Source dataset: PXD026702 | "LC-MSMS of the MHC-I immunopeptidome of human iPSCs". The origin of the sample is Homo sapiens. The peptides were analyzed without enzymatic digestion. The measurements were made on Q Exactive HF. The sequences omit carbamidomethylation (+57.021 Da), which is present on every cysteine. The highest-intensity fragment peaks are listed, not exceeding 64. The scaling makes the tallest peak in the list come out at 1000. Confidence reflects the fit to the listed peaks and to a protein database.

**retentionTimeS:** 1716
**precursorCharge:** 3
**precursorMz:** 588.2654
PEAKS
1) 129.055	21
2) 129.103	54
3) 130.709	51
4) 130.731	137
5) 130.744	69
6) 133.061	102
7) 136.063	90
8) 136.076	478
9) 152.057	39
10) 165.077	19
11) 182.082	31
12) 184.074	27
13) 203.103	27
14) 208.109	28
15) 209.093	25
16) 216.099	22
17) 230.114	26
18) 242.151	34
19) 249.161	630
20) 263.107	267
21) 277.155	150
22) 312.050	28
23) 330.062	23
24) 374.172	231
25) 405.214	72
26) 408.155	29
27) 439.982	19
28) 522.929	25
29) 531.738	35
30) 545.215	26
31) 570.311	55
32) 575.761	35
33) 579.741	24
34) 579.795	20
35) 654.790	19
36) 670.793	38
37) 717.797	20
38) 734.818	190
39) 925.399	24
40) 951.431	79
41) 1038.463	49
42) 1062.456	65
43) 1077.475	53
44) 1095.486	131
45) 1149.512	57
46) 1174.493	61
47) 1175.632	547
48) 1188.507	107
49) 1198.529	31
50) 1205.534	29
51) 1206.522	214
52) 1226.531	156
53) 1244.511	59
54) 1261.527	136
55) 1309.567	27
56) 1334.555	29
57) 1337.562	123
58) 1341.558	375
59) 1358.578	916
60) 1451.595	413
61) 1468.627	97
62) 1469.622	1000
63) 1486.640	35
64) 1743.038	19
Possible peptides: {"YIQPSTQDREHSGMN": "almost certain, 99%"}
PTMs: none
Formula: C72H111N23O27S
Mass error: +0.2 ppm
Backbone bonds with an ion: 7 of 14
Precursor neutral mass: 1761.774 Da
Fragment ions: 133.061 = y1, 408.155 = y4, 545.215 = y5, 1174.493 = y10, 1261.527 = y11, 1358.578 = y12, 1486.640 = y13, 277.155 = b2, 405.214 = b3, 1341.558 = y12-NH3, 670.793 = y12-H2O++, 1468.627 = y13-H2O, 1469.622 = y13-NH3, 734.818 = y13-H2O++, 249.161 = a2, 230.114 = internal TQ, 242.151 = internal IQ, 136.076 = imm(Y)